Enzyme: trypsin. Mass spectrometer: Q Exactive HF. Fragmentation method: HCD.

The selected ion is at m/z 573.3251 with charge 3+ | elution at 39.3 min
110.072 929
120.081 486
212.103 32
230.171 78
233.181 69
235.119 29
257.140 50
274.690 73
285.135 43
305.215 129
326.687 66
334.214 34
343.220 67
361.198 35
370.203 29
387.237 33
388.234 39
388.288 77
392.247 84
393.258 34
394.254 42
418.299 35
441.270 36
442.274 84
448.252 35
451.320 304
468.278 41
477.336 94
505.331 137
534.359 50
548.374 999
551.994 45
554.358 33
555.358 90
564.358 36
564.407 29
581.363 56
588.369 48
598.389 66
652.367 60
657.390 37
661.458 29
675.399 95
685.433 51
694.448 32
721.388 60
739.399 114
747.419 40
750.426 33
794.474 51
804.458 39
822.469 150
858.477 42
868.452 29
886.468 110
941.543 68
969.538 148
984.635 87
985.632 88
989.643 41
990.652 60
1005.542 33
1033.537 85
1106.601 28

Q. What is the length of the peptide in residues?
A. Residue count: 9.

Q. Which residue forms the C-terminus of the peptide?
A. Lysine, i.e. K.

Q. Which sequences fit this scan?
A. [+304.2071]-SIM[+15.9949]SFFHPK[+304.2071]
Certainty: 99%

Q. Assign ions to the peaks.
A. 110.07 (immonium H), 120.08 (immonium F), 235.12 (internal-HP), 257.14 (internal-FH-CO), 274.69 (y2++), 285.14 (internal-FH), 305.22 (intact tag), 343.22 (y3++), 392.25 (b1), 451.32 (y1), 477.34 (a2), 505.33 (b2), 548.37 (y2), 551.99 (p-CH4SO+++), 588.37 (b3-CH4SO), 652.37 (b3), 675.40 (b4-CH4SO), 685.43 (y3), 721.39 (b4-H2O), 739.40 (b4), 822.47 (b5-CH4SO), 858.48 (a5), 868.45 (b5-H2O), 886.47 (b5), 969.54 (b6-CH4SO), 1005.54 (a6), 1033.54 (b6), 1106.60 (b7-CH4SO)

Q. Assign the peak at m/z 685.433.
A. m/z 685.433 is y3: the last 3 residues (HPK), charge 1+.

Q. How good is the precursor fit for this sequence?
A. The error is +0.9 ppm, given a calculated m/z of 573.3246.